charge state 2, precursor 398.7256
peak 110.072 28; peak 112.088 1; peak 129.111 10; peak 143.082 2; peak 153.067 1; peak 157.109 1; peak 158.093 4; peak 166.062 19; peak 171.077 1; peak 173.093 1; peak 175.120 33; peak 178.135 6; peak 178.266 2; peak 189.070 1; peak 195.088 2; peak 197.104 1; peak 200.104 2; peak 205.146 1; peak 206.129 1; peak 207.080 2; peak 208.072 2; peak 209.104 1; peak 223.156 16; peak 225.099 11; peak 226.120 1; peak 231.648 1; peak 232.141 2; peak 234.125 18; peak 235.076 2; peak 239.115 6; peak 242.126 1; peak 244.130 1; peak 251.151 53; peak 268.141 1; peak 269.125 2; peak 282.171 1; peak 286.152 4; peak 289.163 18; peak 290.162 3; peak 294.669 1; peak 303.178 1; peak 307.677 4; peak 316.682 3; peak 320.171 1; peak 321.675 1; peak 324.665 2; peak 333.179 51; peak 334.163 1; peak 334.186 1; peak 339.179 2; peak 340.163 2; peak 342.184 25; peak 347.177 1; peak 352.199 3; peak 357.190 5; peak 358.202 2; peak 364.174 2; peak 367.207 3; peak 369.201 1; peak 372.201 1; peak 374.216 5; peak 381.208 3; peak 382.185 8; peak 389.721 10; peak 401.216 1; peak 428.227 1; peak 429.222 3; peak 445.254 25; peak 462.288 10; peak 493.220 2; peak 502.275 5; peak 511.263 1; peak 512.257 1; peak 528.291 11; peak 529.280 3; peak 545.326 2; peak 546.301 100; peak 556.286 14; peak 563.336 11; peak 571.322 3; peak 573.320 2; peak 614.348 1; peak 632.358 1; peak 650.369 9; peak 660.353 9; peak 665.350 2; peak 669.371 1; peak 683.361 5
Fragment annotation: y1 +R = 175.120, y2 +Q = 303.178, y3 +A = 374.216, y4 +A = 445.254, y5 +T = 546.301, y6 +H = 683.361, y6²⁺ = 342.184, b2 +LH = 251.151, b3 +T = 352.199, y1-H2O = 157.109, y1-NH3 = 158.093, y2-NH3 = 286.152, y3-NH3 = 357.190, y4-NH3 = 428.227, y5-H2O = 528.291, y5-NH3 = 529.280, y6-H2O = 665.350, y6-H2O²⁺ = 333.179, b3-H2O = 334.186, a2 = 223.156, p-H2O²⁺ = 389.721, internal-AA = 143.082, internal-TA = 173.093, internal-AQ = 200.104, internal-TAA-H2O = 226.120, internal-HT = 239.115, internal-TAA = 244.130, H immonium = 110.072, R-NH3 immonium = 112.088
Shortlist: {"LHTAAQR": "secure, 99%"}
Modifications: none
Calculated mass: 795.4351 Da
Precursor error: +1.9 ppm
Explained intensity: 64%
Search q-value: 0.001
Observed mass: 795.437 Da
Residues the ladder does not order: none

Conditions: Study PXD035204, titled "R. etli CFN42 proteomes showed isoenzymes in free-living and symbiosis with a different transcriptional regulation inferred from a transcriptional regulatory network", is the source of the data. The sample was sourced from Rhizobium etli CFN 42. Recorded for this sample: strain: CFN42; material: free-living cells; setting: free-living culture; time: 6 h growth; medium: minimal medium with ammonium chloride and succinate. Digestion of the proteins employed trypsin. Mass spectrometer: LTQ. Fragmentation method: HCD.